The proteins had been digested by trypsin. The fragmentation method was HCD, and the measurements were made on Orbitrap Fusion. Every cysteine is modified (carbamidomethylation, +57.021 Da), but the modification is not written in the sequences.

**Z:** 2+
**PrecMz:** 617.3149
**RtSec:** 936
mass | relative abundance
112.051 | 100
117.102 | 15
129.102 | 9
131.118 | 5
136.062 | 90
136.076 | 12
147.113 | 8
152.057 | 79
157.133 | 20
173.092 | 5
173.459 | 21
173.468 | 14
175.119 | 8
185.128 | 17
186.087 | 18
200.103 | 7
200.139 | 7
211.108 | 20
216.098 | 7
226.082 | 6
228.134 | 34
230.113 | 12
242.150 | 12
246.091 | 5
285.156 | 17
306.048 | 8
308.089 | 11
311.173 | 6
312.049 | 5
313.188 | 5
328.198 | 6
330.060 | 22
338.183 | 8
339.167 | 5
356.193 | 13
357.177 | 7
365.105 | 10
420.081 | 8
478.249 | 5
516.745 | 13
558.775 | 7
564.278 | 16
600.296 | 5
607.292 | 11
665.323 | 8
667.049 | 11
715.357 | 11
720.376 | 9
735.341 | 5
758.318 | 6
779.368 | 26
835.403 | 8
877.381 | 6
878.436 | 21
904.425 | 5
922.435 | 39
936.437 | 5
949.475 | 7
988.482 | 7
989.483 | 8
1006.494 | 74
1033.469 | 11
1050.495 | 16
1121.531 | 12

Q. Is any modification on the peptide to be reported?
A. No reportable modification.

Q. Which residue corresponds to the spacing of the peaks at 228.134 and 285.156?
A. Delta = 57.022; match: glycine (G) (residue mass 57.021).

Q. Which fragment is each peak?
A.
ion	m/z
imm. Y	136.076
y1	175.119
a2	200.139
b2-NH3	211.108
b2	228.134
b3	285.156
a4	328.198
y2	338.183
b4-NH3	339.167
b4	356.193
y10-H2O++	558.775
y4	564.278
y5	665.323
y6	779.368
y7	878.436
y8	949.475
y9-H2O	988.482
y9	1006.494

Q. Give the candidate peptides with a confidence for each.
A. VQGAVNTPEYR (confident)

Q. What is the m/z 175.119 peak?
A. For m/z 175.119, the assignment is y1: the last residue (R), charge 1+.

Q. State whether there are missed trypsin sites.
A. Count: 0.